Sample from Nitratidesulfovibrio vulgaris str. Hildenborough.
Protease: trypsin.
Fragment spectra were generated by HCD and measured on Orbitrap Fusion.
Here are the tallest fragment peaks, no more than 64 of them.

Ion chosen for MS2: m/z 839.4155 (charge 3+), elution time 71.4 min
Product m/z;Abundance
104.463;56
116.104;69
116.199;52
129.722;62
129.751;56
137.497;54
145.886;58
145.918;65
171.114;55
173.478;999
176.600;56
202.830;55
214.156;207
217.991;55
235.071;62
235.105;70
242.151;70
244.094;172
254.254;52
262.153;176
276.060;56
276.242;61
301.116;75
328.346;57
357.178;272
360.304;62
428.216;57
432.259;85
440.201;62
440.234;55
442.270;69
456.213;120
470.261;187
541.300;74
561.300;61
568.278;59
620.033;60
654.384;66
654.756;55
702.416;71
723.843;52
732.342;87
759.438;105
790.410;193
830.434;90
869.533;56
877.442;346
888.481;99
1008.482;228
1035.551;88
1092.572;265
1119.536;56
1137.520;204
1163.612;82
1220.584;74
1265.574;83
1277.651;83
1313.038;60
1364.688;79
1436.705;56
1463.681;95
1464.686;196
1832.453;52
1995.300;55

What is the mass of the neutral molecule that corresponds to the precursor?
Evaluating 3 × (m/z − 1.00728) gives 2515.225 Da.

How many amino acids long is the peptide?
It has 24 residues.

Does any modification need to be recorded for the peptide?
No.

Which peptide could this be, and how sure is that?
AGDLILAVDGQPTQEMSTQEAVSR
Certainty: 0.99

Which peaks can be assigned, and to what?
262.153 y2 +SR; 432.259 y4 +AV; 561.300 y5 +E; 790.410 y7 +TQ; 877.442 y8 +S; 1008.482 y9 +M; 1137.520 y10 +E; 1265.574 y11 +Q; 1463.681 y13 +PT; 732.342 y13++; 244.094 b3 +AGD; 357.178 b4 +L; 470.261 b5 +I; 654.384 b7 +LA; 723.843 y13-NH3++; 1035.551 b11-H2O; 442.270 a5; 301.116 internal DGQ; 428.216 internal QEAV; 456.213 internal PTQE

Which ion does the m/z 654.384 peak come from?
m/z 654.384 corresponds to b7, i.e. the first 7 residues (AGDLILA), charge 1+.

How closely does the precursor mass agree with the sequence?
Taking 839.4148 as the calculated m/z, the error equals +0.9 ppm.

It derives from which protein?
Carboxyl-terminal protease (DVU_2336, Q729L4), residues 125 to 148.

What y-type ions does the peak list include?
y2, y4, y5, y7, y8, y9, y10, y11 and y13.